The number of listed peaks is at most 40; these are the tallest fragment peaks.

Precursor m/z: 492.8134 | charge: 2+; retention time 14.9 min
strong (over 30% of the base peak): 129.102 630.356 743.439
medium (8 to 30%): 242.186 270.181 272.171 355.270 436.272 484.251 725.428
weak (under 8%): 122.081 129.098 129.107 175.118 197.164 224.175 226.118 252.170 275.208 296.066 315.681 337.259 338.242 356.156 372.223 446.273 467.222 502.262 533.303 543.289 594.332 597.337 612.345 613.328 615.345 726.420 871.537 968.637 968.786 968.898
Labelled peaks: 129.102 -> y1-H2O, 224.175 -> b2-H2O, 242.186 -> b2, 270.181 -> b5++, 275.208 -> y2, 315.681 -> y6++, 337.259 -> b3-H2O, 338.242 -> b3-NH3, 355.270 -> b3, 356.156 -> int. PSGN, 372.223 -> y7++, 436.272 -> y8++, 446.273 -> y4, 484.251 -> int. PSGNK, 533.303 -> y5, 612.345 -> y6-H2O, 613.328 -> y6-NH3, 630.356 -> y6, 725.428 -> y7-H2O, 726.420 -> y7-NH3, 743.439 -> y7, 871.537 -> y8
Top candidate: IKLPSGNKK (confidence 99%)
Precursor mass error: -0.5 ppm; Share of listed intensity explained: 87%; Backbone bonds with an ion: 6 of 8; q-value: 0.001; Protein match: Ribosomal protein L2 (SS50377_15865, V6LKR5); Organism: Spironucleus salmonicida; Neutral mass: 983.612 Da

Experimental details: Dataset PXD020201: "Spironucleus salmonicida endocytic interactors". This one is from Spironucleus salmonicida. Sample conditions: extract: native anti-HA co-immunoprecipitation eluate. Digest: trypsin. Note that the instrument was Orbitrap Fusion Lumos.